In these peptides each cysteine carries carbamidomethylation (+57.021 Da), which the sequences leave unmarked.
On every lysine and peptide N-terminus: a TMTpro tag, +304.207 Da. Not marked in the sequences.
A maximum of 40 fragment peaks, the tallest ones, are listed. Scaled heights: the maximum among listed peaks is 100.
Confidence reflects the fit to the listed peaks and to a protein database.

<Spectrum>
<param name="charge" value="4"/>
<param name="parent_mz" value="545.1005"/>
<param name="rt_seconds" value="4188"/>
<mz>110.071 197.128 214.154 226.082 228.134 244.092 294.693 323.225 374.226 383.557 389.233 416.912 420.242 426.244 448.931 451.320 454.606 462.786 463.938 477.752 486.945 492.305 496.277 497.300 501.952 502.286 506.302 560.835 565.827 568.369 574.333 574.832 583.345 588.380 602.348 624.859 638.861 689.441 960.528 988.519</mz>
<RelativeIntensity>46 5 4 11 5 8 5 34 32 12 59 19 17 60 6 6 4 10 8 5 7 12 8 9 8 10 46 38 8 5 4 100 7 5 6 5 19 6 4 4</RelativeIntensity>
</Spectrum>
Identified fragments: y1 +K (451.320) | y2 +H (588.380) | y2^2 (294.693) | b5^2 (568.369) | b7^2 +LE (689.441) | H immonium (110.071)
Candidate: KLDIGLELVHK
Confidence: fairly high, 90%
PTMs: only the fixed ones
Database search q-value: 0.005
Order not fixed by the main ion series: K1-G5, L6-E7, L8-V9

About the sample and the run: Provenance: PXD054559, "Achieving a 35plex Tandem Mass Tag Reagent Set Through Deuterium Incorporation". The specimen is from Homo sapiens. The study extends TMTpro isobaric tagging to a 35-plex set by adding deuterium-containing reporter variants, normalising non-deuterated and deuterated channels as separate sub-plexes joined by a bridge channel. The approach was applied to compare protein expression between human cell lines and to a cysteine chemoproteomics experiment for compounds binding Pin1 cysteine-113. Recorded for this sample: material: cells. The protease here was trypsin. Fragment ions were generated by HCD.